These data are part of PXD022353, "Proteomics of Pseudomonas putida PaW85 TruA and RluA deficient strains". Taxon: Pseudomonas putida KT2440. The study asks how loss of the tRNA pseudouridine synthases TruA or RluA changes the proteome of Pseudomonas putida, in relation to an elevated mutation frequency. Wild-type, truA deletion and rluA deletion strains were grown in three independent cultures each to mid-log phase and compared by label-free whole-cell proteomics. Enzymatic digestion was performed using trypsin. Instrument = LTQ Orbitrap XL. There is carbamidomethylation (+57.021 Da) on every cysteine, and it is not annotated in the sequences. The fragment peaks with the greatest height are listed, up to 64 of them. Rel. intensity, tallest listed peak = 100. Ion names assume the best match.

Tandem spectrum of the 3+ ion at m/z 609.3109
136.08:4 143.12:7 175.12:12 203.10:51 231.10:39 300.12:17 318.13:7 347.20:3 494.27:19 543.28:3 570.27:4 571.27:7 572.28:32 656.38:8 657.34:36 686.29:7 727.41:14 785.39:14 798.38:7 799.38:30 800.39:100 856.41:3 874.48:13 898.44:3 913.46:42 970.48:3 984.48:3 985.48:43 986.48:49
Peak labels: {"immonium Y": 136.08, "y1": 175.12, "y3": 347.20, "y4": 494.27, "b6": 572.28, "y5": 657.34, "y6": 785.39, "b8": 800.39, "y8": 913.46, "b10": 970.48}
Putative peptide: RSEAGALDLGAQYFTAR
Posterior probability: 99%
PTMs: none; Chemical formula: C79H124N24O26; Calculated mass: 1824.9119 Da; Explained intensity: 46%; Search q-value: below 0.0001
Apparently also in the isolation window: TESVLDYMTR, 2+, precursor 607.79. Ions: b2 231.10, b3 318.13, y4 570.27, y6 798.38, y8 984.48